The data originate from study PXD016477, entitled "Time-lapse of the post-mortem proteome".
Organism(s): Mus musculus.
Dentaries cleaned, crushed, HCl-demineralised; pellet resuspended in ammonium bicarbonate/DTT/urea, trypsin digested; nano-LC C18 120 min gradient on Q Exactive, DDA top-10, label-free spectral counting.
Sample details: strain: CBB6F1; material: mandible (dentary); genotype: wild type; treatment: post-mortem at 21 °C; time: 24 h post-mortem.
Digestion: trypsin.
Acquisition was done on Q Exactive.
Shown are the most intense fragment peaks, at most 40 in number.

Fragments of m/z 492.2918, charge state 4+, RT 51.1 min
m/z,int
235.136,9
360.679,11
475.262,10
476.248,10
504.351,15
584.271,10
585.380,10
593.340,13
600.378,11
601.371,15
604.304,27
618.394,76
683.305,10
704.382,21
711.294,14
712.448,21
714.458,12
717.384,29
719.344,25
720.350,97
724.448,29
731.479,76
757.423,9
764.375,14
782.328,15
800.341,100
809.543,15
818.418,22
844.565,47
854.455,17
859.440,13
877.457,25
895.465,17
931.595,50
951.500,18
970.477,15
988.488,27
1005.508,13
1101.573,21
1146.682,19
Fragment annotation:
- y_4, 504.35
- y_5 +N, 618.39
- y_6 +I, 731.48
- y_7 +L, 844.57
- y_8 +S, 931.60
- y_10 +NT, 1146.68
- y_5-H2O, 600.38
- y_5-NH3, 601.37
- y_6-NH3, 714.46
Plausible peptides:
  VQLLHTQNTSLINTKKK: 90%
PTMs: none
Calculated mass: 1965.1371 Da
Explained intensity: 32%
Cleavages seen: 6 of 16
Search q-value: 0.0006
Precursor neutral mass: 1965.138 Da
Residues whose order the peaks leave open: V1-Q7, N8-T9, T14-K17